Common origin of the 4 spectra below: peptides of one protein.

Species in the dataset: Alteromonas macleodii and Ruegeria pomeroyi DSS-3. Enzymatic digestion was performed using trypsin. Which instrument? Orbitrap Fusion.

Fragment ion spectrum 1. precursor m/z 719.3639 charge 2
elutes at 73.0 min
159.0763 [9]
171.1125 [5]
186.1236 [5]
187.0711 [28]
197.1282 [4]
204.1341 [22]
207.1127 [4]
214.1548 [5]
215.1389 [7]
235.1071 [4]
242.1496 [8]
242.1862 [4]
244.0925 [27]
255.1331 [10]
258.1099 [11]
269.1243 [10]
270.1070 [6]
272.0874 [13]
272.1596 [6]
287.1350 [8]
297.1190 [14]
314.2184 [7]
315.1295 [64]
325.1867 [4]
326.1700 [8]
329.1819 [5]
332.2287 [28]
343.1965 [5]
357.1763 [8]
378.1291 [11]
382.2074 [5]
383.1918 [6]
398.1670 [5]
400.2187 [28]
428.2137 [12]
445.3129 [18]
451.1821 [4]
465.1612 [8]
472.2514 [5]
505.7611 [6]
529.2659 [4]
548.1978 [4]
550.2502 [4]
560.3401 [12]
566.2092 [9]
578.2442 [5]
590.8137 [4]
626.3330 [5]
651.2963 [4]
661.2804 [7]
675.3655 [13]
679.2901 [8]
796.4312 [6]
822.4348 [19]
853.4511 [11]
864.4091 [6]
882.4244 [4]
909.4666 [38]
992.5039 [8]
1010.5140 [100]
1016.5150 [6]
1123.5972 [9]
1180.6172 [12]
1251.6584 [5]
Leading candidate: ADAGITSFDDLKGK
Certainty: 0.99
Also possible: none
Peaks accounted for: 159.08 a2; 171.11 internal-GI; 186.12 y2-H2O; 187.07 b2; 197.13 internal-IT-H2O; 204.13 y2; 207.11 internal-SF-CO; 215.14 internal-IT; 235.11 internal-SF; 242.15 internal-AGI; 242.19 internal-LK; 244.09 internal-DAG; 258.11 b3; 272.16 internal-GIT; 287.14 a4; 297.12 b4-H2O; 314.22 y3-H2O; 315.13 b4; 332.23 y3; 343.20 internal-AGIT; 357.18 internal-DAGI; 378.13 internal-FDD; 400.22 a5; 428.21 b5; 445.31 y4; 451.18 internal-TSFD; 465.16 internal-SFDD; 505.76 y9^2; 529.27 b6; 560.34 y5; 590.81 y11^2; 626.33 y12^2; 675.37 y6; 822.43 y7; 909.47 y8; 992.50 y9-H2O; 1010.51 y9; 1123.60 y10; 1180.62 y11; 1251.66 y12

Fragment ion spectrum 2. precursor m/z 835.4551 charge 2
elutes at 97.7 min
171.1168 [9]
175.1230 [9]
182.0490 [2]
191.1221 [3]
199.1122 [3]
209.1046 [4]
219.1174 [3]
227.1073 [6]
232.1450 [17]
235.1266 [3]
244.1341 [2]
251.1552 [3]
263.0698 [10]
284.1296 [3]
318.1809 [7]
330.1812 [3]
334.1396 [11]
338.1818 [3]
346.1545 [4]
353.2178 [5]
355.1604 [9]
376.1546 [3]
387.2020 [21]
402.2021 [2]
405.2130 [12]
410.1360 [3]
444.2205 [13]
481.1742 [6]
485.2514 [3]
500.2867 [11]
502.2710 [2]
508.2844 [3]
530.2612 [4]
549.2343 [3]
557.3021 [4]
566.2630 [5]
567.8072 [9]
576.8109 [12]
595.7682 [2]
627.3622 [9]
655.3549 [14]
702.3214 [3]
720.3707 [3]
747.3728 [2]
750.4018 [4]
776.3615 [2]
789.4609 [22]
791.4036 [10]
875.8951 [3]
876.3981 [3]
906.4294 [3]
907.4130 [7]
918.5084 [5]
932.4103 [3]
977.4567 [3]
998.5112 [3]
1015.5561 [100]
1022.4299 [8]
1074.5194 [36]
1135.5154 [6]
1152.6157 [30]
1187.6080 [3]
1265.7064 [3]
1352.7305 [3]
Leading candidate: AVFSIHPEPFTVVAR
Certainty: 0.99
Also possible: none
Peaks accounted for: 318.18 b3; 338.18 internal-SIH; 387.20 b4-H2O; 405.21 b4; 485.25 internal-FSIH; 500.29 b5-H2O; 508.28 y9^2; 567.81 y10-H2O^2; 576.81 y10^2; 627.36 a6; 655.35 b6; 750.40 y13^2; 789.46 y7; 918.51 y8; 1015.56 y9; 1152.62 y10; 1265.71 y11; 1352.73 y12
Apparently also in the isolation window: AFDM[+15.9949]LPADAYLPDGR, 2+, precursor 834.39. Ions: 334.14 b3; 444.22 y4; 481.17 b4; 557.30 y5; 720.37 y6; 791.40 y7; 906.43 y8; 1074.52 y10; 1187.61 y11

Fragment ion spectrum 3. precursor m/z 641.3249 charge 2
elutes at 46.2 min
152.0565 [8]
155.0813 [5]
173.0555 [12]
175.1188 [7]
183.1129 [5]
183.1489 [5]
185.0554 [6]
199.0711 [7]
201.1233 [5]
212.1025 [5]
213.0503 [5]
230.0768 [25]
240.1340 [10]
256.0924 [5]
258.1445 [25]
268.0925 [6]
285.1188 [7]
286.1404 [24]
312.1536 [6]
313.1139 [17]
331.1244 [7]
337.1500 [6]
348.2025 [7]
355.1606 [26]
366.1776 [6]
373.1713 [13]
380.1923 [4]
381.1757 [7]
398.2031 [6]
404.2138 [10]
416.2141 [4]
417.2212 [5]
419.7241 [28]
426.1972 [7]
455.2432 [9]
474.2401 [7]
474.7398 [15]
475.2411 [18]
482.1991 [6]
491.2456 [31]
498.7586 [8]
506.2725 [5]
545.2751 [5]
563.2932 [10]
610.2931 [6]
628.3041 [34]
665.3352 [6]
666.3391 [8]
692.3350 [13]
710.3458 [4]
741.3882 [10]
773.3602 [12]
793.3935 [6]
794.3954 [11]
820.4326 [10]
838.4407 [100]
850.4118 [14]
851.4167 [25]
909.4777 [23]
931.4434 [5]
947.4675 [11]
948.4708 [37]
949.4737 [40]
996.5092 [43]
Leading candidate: DGLSAPLHSGAEK
Certainty: 0.99
Also possible: none
Peaks accounted for: 173.06 b2; 183.11 internal-LS-H2O; 201.12 internal-LS; 258.14 a3; 286.14 b3; 348.20 internal-PLH; 355.16 b4-H2O; 373.17 b4; 404.21 y4; 419.72 y8^2; 426.20 b5-H2O; 455.24 y9^2; 491.25 y5; 498.76 y10^2; 563.29 internal-PLHSGA; 610.29 y6-H2O; 628.30 y6; 741.39 y7; 820.43 y8-H2O; 838.44 y8; 909.48 y9; 996.51 y10

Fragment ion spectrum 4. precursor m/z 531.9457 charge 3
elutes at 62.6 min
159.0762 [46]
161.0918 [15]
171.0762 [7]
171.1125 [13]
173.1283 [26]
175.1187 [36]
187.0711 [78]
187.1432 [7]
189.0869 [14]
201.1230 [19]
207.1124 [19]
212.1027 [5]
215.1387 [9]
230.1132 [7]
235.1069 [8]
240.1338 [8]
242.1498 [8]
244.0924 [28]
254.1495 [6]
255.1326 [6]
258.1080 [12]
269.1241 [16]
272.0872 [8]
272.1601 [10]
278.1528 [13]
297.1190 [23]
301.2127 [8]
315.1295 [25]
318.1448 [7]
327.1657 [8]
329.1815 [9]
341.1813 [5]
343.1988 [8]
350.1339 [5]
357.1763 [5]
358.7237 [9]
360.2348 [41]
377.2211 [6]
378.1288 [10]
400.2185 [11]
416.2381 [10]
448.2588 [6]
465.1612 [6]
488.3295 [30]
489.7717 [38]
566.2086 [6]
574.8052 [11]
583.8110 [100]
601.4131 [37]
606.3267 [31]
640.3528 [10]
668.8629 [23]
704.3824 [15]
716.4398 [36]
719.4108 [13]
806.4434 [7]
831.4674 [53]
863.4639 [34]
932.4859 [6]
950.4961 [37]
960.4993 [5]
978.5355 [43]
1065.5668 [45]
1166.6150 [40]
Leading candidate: ADAGITSFDDLKGKR
Certainty: 0.99
Also possible: none
Peaks accounted for: 159.08 a2; 161.09 internal-TS-CO; 171.08 internal-TS-H2O; 171.11 internal-GI; 175.12 y1; 187.07 b2; 187.14 internal-IT-CO; 189.09 internal-TS; 207.11 internal-SF-CO; 215.14 internal-IT; 230.11 a3; 235.11 internal-SF; 242.15 internal-AGI; 244.09 internal-DAG; 254.15 internal-GIT-H2O; 258.11 b3; 272.16 internal-GIT; 297.12 b4-H2O; 301.21 y5^2; 315.13 b4; 343.20 internal-AGIT; 350.13 internal-SFD; 357.18 internal-DAGI; 358.72 y6^2; 360.23 y3; 378.13 internal-FDD; 416.24 y7^2; 465.16 internal-SFDD; 488.33 y4; 489.77 y8^2; 574.81 y10-H2O^2; 583.81 y10^2; 601.41 y5; 640.35 y11^2; 668.86 y12^2; 704.38 y13^2; 716.44 y6; 831.47 y7; 978.54 y8; 1065.57 y9; 1166.62 y10

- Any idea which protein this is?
  TRAP transporter solute receptor, TAXI family (SPO2187, Q5LRE3, Ruegeria pomeroyi).

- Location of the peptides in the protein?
  AVFSIHPEPFTVVAR (123-137), ADAGITSFDDLKGK (138-151), ADAGITSFDDLKGKR (138-152), DGLSAPLHSGAEK (312-324).

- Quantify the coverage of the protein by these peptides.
  They account for 43 of the protein's 333 residues (13%).